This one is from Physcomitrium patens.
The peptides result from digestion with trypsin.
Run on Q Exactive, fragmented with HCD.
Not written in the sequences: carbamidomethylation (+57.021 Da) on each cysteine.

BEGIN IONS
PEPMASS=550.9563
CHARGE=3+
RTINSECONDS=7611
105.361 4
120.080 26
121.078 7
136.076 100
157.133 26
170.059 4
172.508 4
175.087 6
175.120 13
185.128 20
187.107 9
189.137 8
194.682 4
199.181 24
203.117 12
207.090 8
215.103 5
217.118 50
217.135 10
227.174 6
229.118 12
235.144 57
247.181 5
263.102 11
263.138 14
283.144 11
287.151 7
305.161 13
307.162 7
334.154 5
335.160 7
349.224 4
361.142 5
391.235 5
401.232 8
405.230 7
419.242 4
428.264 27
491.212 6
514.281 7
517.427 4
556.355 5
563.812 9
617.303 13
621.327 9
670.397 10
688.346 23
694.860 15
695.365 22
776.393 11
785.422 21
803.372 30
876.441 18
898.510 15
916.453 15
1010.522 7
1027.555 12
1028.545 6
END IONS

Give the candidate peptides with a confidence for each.
VYFDVEIDNKPVGR
Probability correct: 0.99

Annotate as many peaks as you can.
* 136.076 = imm Y
* 235.144 = a2
* 428.264 = y4
* 120.080 = imm F
* 695.365 = y12^2 isotope
* 785.422 = y7
* 898.510 = y8
* 694.860 = y12^2
* 263.138 = b2
* 175.120 = y1
* 229.118 = internal-VE
* 1027.555 = y9
* 776.393 = y13^2
* 263.102 = internal-FD
* 670.397 = y6
* 563.812 = y10^2
* 621.327 = y11^2
* 187.107 = internal-DV-CO
* 514.281 = y9^2
* 1010.522 = y9-NH3
* 491.212 = internal-FDVE
* 556.355 = y5
* 215.103 = internal-DV
Another precursor seems to contribute: ALIDAPDMVR (2+, m/z 550.79): b2 185.128, y3 405.230, y5 617.303, y6 688.346, y7 803.372, y8 916.453